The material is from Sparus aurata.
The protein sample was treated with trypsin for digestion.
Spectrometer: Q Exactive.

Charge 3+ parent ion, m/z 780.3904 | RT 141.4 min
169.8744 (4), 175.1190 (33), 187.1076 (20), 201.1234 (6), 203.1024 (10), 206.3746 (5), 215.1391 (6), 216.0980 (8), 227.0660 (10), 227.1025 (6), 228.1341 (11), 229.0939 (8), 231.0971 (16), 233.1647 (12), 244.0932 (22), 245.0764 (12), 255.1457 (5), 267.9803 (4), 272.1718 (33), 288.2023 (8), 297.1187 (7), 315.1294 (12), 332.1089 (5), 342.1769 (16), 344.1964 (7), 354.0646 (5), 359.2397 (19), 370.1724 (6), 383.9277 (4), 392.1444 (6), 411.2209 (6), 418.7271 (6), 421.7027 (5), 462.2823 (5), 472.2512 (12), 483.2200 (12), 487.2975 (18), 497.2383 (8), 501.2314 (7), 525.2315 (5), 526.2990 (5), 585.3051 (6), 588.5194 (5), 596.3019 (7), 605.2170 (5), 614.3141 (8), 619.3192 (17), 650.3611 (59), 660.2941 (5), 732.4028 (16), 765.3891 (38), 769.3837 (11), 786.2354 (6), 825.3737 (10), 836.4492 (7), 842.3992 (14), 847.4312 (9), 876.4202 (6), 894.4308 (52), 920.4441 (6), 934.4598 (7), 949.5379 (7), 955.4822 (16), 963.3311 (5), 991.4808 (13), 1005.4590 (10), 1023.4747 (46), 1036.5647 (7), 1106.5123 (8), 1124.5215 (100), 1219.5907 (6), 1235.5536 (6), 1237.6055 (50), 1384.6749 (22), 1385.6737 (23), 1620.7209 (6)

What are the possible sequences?
SVNEALNNLFITEEDYQALR - 99%

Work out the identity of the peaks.
1124.5215 is y(9), 650.3611 is y(5), 894.4308 is y(7), 1237.6055 is y(10), 1023.4747 is y(8), 765.3891 is y(6), 175.1190 is y(1), 1385.6737 is y(11) isotope, 244.0932 is internal NE, 1384.6749 is y(11), 187.1076 is b(2), 359.2397 is y(3), 487.2975 is y(4), 231.0971 is internal TE, 342.1769 is internal LNN, 955.4822 is b(9), 842.3992 is b(8), 315.1294 is internal NEA, 245.0764 is internal ED, 483.2200 is b(5)-18, 228.1341 is internal LN, 203.1024 is internal TE-28, 1005.4590 is y(8)-18, 825.3737 is b(8)-17, 227.0660 is internal ED-18, 1106.5123 is y(9)-18, 288.2023 is y(2), 614.3141 is b(6), 229.0939 is internal NN, 216.0980 is internal NE-28, 596.3019 is b(6)-18, 501.2314 is b(5), 297.1187 is internal NEA-18, 215.1391 is internal IT, 876.4202 is y(7)-18, 1219.5907 is y(10)-18

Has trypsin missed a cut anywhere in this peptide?
Count: 0.